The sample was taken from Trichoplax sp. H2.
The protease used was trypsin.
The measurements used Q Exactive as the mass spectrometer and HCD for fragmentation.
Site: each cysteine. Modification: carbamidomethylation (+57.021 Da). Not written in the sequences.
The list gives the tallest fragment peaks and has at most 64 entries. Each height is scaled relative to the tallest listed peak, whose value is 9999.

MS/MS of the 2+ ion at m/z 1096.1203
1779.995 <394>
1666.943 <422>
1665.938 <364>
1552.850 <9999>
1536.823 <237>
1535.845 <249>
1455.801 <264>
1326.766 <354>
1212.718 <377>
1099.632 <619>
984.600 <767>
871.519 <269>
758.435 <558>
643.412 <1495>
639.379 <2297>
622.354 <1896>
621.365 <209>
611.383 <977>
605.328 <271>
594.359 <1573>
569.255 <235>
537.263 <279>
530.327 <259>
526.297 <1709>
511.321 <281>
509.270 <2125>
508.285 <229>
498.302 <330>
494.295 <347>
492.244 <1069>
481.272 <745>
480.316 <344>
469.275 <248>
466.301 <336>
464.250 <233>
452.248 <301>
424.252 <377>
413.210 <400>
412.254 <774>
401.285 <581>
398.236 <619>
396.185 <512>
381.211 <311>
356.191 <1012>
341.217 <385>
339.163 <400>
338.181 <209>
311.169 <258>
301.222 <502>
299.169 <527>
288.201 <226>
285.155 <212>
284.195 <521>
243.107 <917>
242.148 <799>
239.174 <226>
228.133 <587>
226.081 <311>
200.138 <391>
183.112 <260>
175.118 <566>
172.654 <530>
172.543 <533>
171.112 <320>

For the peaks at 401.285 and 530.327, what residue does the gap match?
The separation is 129.042, consistent with glutamate (E) at residue mass 129.043.

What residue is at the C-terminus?
Arginine (R)

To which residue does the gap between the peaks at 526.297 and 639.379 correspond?
With a residue mass of 113.084, leucine or isoleucine (L/I) matches the gap of 113.082.

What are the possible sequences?
- LGLQNIPENLDLLDLELLR | secure

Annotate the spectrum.
175.118 = y1; 288.201 = y2; 401.285 = y3; 530.327 = y4; 643.412 = y5; 758.435 = y6; 871.519 = y7; 984.600 = y8; 1099.632 = y9; 1212.718 = y10; 1326.766 = y11; 1455.801 = y12; 1552.850 = y13; 1665.938 = y14; 171.112 = b2; 284.195 = b3; 412.254 = b4; 526.297 = b5; 639.379 = b6; 508.285 = b5-H2O; 509.270 = b5-NH3; 621.365 = b6-H2O; 622.354 = b6-NH3; 498.302 = a5; 611.383 = a6; 200.138 = internal-NI-CO; 228.133 = internal-NI; 242.148 = internal-LQ; 243.107 = internal-QN; 299.169 = internal-GLQ; 356.191 = internal-LQN; 413.210 = internal-GLQN; 469.275 = internal-LQNI; 569.255 = internal-PENLD; 1666.943 = y14 13C

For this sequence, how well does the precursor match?
Error 0.0 ppm vs. calculated m/z 1096.1203.